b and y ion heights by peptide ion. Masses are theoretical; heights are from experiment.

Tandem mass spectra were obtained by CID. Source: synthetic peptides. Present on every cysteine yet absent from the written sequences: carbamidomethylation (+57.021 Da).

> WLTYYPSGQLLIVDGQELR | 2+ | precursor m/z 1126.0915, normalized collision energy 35
401.22;3 [b_3]  564.28;2 [b_4]  602.33;21 [y_5]  717.35;23 [y_6]  727.34;13 [b_5]  762.92;14 [y_14^2+]
816.42;30 [y_7]  844.45;14 [y_15^2+]  911.43;2 [b_7]  925.99;6 [y_16^2+]  929.51;27 [y_8]  968.45;3 [b_8]
976.51;12 [y_17^2+]  1042.59;12 [y_9]  1096.51;4 [b_9]  1155.67;8 [y_10]  1209.59;4 [b_10]  1283.73;3 [y_11]
1322.68;6 [b_11]  1340.75;4 [y_12]  1427.79;5 [y_13]  1435.76;8 [b_12]  1524.84;100 [y_14]  1534.83;6 [b_13]
1649.86;6 [b_14]  1687.90;16 [y_15]  1850.96;2 [y_16]

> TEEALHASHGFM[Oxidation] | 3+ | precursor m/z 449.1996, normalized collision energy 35
166.05;5 [y_1]  231.10;18 [b_2]  313.12;2 [y_2]  341.16;4 [b_6^2+]  360.14;2 [b_3]  370.14;3 [y_3]
401.67;5 [y_7^2+]  431.18;6 [b_4]  458.21;3 [y_8^2+]  488.73;3 [b_9^2+]  493.73;14 [y_9^2+]  517.24;4 [b_10^2+]
558.25;100 [y_10^2+]  590.77;9 [b_11^2+]  594.23;2 [y_5]  622.77;17 [y_11^2+]  665.27;5 [y_6]  802.33;1 [y_7]

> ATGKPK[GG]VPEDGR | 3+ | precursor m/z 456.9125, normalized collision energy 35
173.09;13 [b_2]  174.09;1 [y_3^2+]  175.12;2 [y_1]  228.13;7 [b_5^2+]  232.14;13 [y_2]  287.14;68 [y_5^2+]
336.67;2 [y_6^2+]  347.17;7 [y_3]  349.20;3 [b_6^2+]  358.21;2 [b_4]  398.74;45 [b_7^2+]  447.26;15 [b_8^2+]
476.21;5 [y_4]  506.26;20 [y_8^2+]  511.79;6 [b_9^2+]  569.30;12 [b_10^2+]  573.26;93 [y_5]  597.81;2 [b_11^2+]
598.82;100 [y_10^2+]  649.35;18 [y_11^2+]  672.33;3 [y_6]  697.40;2 [b_6]  796.47;19 [b_7]

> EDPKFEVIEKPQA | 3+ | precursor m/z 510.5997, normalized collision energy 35
218.11;3 [y_2]  286.66;1 [y_5^2+]  309.15;2 [b_5^2+]  315.17;4 [y_3]  342.13;3 [b_3]  343.20;47 [y_6^2+]
373.67;13 [b_6^2+]  392.73;39 [y_7^2+]  423.21;75 [b_7^2+]  443.26;27 [y_4]  457.25;47 [y_8^2+]  470.22;6 [b_4]
479.75;82 [b_8^2+]  530.79;2 [y_9^2+]  544.27;29 [b_9^2+]  572.30;100 [y_5]  594.83;5 [y_10^2+]  608.32;7 [b_10^2+]
617.29;21 [b_5]  643.36;3 [y_11^2+]  656.84;26 [b_11^2+]  685.39;67 [y_6]  700.87;5 [y_12^2+]  720.87;72 [b_12^2+]
746.34;58 [b_6]  784.46;11 [y_7]  845.40;53 [b_7]  958.49;2 [b_8]

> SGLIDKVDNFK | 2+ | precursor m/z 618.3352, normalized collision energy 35
258.14;33 [b_3]  294.18;10 [y_2]  357.21;3 [b_7^2+]  371.23;8 [b_4]  375.71;6 [y_6^2+]  408.22;33 [y_3]
414.73;4 [b_8^2+]  433.22;5 [y_7^2+]  471.75;5 [b_9^2+]  486.26;17 [b_5]  489.77;49 [y_8^2+]  523.25;30 [y_4]
545.28;6 [b_10^2+]  546.31;26 [y_9^2+]  574.82;13 [y_10^2+]  622.32;8 [y_5]  713.42;17 [b_7]  750.41;52 [y_6]
828.45;43 [b_8]  865.44;100 [y_7]  942.49;14 [b_9]  978.53;36 [y_8]  1089.56;17 [b_10]  1091.61;3 [y_9]

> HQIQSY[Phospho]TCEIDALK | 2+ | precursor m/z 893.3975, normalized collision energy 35
260.20;2 [y_2]  266.12;14 [b_2]  331.23;32 [y_3]  379.21;29 [b_3]  424.71;1 [y_7^2+]  446.26;40 [y_4]
469.69;2 [b_7^2+]  475.24;2 [y_8^2+]  507.27;28 [b_4]  549.71;3 [b_8^2+]  559.34;23 [y_5]  594.30;11 [b_5]
596.75;8 [y_9^2+]  614.23;23 [b_9^2+]  640.27;12 [y_10^2+]  670.77;16 [b_10^2+]  688.39;16 [y_6]  704.30;33 [y_11^2+]
728.28;21 [b_11^2+]  760.84;8 [y_12^2+]  763.80;20 [b_12^2+]  820.34;26 [b_13^2+]  824.87;21 [y_13^2+]  837.33;33 [b_6]
848.42;30 [y_7]  938.38;16 [b_7]  949.47;46 [y_8]  1098.41;10 [b_8]  1192.50;24 [y_9]  1227.45;38 [b_9]
1279.53;79 [y_10]  1340.53;37 [b_10]  1407.59;6 [y_11]  1455.56;37 [b_11]  1520.67;100 [y_12]  1526.60;26 [b_12]
1639.68;26 [b_13]

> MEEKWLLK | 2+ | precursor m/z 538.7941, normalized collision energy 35
259.62;2 [b_4^2+]  260.20;13 [y_2]  261.09;35 [b_2]  373.28;10 [y_3]  390.13;14 [b_3]  409.20;16 [b_6^2+]
465.74;2 [b_7^2+]  473.27;10 [y_7^2+]  518.23;6 [b_4]  559.36;29 [y_4]  687.46;27 [y_5]  704.31;7 [b_5]
816.50;100 [y_6]  817.39;60 [b_6]  930.48;45 [b_7]  945.54;29 [y_7]

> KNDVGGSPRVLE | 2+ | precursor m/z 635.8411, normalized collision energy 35
243.15;5 [b_2]  261.14;2 [y_2]  329.66;4 [b_7^2+]  358.17;10 [b_3]  456.24;5 [b_9^2+]  457.24;7 [b_4]
505.77;6 [b_10^2+]  514.26;2 [b_5]  516.31;2 [y_4]  562.31;35 [b_11^2+]  571.28;9 [b_6]  613.37;21 [y_5]
658.32;4 [b_7]  700.40;8 [y_6]  757.42;18 [y_7]  814.44;100 [y_8]  911.47;1 [b_9]  913.51;39 [y_9]
1010.54;3 [b_10]  1028.54;27 [y_10]  1123.62;3 [b_11]  1142.58;41 [y_11]

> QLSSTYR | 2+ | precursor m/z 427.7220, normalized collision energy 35
175.12;19 [y_1]  242.15;16 [b_2]  263.63;5 [y_4^2+]  307.15;15 [y_5^2+]  329.18;10 [b_3]  338.18;37 [y_2]
416.21;12 [b_4]  439.23;100 [y_3]  517.26;5 [b_5]  526.26;14 [y_4]  613.29;50 [y_5]  680.33;4 [b_6]
726.38;8 [y_6]

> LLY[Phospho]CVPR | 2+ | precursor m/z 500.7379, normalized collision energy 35
175.12;2 [y_1]  227.18;13 [b_2]  272.17;28 [y_2]  371.24;7 [y_3]  387.65;1 [y_5^2+]  444.20;37 [y_6^2+]
470.21;12 [b_3]  531.27;14 [y_4]  630.24;3 [b_4]  729.30;9 [b_5]  774.30;100 [y_5]  887.38;7 [y_6]

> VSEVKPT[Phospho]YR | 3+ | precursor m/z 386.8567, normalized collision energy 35
169.59;3 [y_2^2+]  175.12;4 [y_1]  187.11;23 [b_2]  272.16;2 [b_5^2+]  308.63;10 [y_4^2+]  316.15;2 [b_3]
320.69;1 [b_6^2+]  338.18;17 [y_2]  372.68;7 [y_5^2+]  415.22;2 [b_4]  422.21;25 [y_6^2+]  486.73;69 [y_7^2+]
519.20;2 [y_3]  530.25;100 [y_8^2+]  616.25;6 [y_4]

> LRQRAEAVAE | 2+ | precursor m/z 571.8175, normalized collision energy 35
219.10;16 [y_2]  270.19;8 [b_2]  313.20;7 [b_5^2+]  318.17;2 [y_3]  377.72;75 [b_6^2+]  389.20;2 [y_4]
398.25;5 [b_3]  413.24;26 [b_7^2+]  437.22;2 [y_8^2+]  462.77;68 [b_8^2+]  498.29;100 [b_9^2+]  515.28;8 [y_9^2+]
518.25;1 [y_5]  554.35;45 [b_4]  589.28;1 [y_6]  625.39;3 [b_5]  745.38;5 [y_7]  754.43;2 [b_6]
825.47;2 [b_7]  873.44;23 [y_8]  924.54;2 [b_8]

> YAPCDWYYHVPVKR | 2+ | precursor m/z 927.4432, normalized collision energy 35
499.34;22 [y_4]  598.40;6 [y_5]  607.22;2 [b_5]  624.34;3 [y_9^2+]  735.46;9 [y_6]  793.30;2 [b_6]
810.39;100 [y_12^2+]  845.91;4 [y_13^2+]  898.53;9 [y_7]  956.36;1 [b_7]  1061.59;6 [y_8]  1119.42;2 [b_8]
1247.67;11 [y_9]  1256.48;5 [b_9]  1355.55;18 [b_10]  1362.70;2 [y_10]  1619.78;1 [y_12]  1679.77;2 [b_13]

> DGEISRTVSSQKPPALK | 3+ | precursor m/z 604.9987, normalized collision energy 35
260.20;2 [y_2]  302.10;22 [b_3]  327.22;4 [y_6^2+]  331.23;2 [y_3]  380.19;2 [b_7^2+]  415.18;10 [b_4]
428.29;8 [y_4]  429.72;4 [b_8^2+]  434.77;10 [y_8^2+]  473.24;4 [b_9^2+]  478.28;16 [y_9^2+]  516.75;4 [b_10^2+]
525.34;100 [y_5]  527.82;4 [y_10^2+]  578.34;12 [y_11^2+]  580.78;4 [b_11^2+]  644.83;6 [b_12^2+]  653.43;27 [y_6]
656.39;10 [y_12^2+]  658.32;10 [b_6]  693.35;6 [b_13^2+]  699.91;76 [y_13^2+]  741.88;6 [b_14^2+]  756.45;88 [y_14^2+]
759.36;14 [b_7]  777.40;29 [b_15^2+]  781.49;8 [y_7]  820.97;24 [y_15^2+]  833.94;80 [b_16^2+]  858.43;39 [b_8]
868.53;12 [y_8]  945.46;20 [b_9]  955.56;18 [y_9]  1032.50;10 [b_10]  1160.55;27 [b_11]  1288.65;4 [b_12]